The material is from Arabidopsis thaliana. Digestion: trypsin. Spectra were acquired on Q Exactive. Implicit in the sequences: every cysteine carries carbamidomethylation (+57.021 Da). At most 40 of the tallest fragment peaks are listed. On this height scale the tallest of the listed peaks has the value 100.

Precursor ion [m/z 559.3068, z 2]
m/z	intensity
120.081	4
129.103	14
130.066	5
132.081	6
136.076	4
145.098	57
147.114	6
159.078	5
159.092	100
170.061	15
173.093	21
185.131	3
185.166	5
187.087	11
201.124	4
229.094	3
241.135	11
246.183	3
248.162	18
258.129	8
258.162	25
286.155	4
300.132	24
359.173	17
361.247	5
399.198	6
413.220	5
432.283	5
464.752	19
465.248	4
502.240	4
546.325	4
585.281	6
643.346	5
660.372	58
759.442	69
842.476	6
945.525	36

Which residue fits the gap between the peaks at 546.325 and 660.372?
The spacing comes out at 114.047. That corresponds to asparagine (N), residue mass 114.043.

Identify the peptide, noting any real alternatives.
TAWVNNAITK - 99%

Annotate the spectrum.
y1-H2O 129.103; a2 145.098; y1 147.114; W immonium 159.092; b2 173.093; int(AI) 185.131; int(NN) 229.094; y2 248.162; int(WV-CO) 258.162; int(WV) 286.155; int(NNA) 300.132; b3 359.173; y3 361.247; int(VNNA) 399.198; int(NNAI) 413.220; y4 432.283; y8-NH3²⁺ 464.752; y5 546.325; y6-NH3 643.346; y6 660.372; y7 759.442; y8 945.525

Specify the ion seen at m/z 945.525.
Peak m/z 945.525 -> y8: the last 8 residues (WVNNAITK), charge 1+.